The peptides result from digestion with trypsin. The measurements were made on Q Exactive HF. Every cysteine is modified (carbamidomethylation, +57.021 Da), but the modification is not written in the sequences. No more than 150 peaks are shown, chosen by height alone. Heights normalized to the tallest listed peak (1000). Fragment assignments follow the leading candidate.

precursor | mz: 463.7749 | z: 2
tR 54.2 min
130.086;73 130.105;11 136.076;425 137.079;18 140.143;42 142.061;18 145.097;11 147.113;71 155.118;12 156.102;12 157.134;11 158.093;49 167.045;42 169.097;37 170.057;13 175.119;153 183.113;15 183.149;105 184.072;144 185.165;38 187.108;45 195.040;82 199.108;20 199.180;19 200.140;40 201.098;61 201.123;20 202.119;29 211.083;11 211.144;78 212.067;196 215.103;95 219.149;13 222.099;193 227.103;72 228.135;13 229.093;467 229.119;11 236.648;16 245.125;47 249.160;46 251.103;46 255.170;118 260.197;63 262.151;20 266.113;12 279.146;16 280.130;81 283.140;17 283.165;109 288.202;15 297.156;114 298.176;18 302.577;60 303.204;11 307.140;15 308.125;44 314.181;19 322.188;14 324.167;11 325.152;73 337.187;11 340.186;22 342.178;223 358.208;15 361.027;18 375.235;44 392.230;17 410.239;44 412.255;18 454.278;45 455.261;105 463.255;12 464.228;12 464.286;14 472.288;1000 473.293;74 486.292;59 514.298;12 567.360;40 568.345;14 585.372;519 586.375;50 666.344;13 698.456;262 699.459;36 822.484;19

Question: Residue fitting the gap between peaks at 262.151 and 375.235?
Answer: The gap amounts to 113.084; the matching residue is leucine or isoleucine (L/I) at residue mass 113.084.

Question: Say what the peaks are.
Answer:
m/z 472.288: y4
m/z 585.372: y5
m/z 229.093: b2
m/z 698.456: y6
m/z 342.178: b3
m/z 212.067: b2-NH3
m/z 175.119: y1
m/z 455.261: b4
m/z 183.149: int. IP-CO
m/z 211.144: int. IP
m/z 473.293: y4 isotope
m/z 325.152: b3-NH3
m/z 201.098: a2
m/z 586.375: y5 isotope
m/z 158.093: y1-NH3
m/z 245.125: y2-NH3
m/z 454.278: y4-H2O
m/z 375.235: y3
m/z 567.360: y5-H2O
m/z 699.459: y6 isotope
m/z 262.151: y2
m/z 201.123: int. IS
m/z 314.181: a3
m/z 298.176: int. PIS
m/z 236.648: y4++
m/z 183.113: int. IS-H2O
m/z 358.208: y3-NH3
m/z 568.345: y5-NH3
m/z 228.135: y4-NH3++
m/z 324.167: b3-H2O
m/z 211.083: b2-H2O

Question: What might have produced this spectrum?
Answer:
1) NNIIPISR, very strong

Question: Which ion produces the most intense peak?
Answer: Peak at m/z 472.288, assigned y4: the last 4 residues (PISR), charge 1+.

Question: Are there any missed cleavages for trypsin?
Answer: No missed cleavages.

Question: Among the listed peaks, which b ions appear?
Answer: b2, b3 and b4.

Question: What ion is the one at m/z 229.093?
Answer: The signal at m/z 229.093 is annotated b2: the first 2 residues (NN), charge 1+.